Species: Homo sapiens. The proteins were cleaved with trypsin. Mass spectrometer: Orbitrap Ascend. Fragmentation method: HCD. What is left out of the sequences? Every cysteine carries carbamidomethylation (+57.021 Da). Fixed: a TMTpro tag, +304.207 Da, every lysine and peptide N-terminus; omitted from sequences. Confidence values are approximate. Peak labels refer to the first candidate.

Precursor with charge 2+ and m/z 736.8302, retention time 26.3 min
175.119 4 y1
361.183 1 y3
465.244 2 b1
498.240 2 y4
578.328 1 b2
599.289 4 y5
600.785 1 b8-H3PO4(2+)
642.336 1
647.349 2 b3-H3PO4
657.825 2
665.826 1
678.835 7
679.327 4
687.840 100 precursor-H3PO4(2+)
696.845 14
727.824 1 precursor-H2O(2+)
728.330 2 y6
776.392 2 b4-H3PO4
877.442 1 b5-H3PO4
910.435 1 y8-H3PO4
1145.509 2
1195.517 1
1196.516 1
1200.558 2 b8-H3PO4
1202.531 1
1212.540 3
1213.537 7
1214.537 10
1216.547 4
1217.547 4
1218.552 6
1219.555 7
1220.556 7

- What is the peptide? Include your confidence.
  CLS[+79.9663]ETHGER, almost certain

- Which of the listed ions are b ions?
  b1 and b2.

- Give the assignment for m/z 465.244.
  Peak at m/z 465.244, assigned b1: the first residue (C), charge 1+.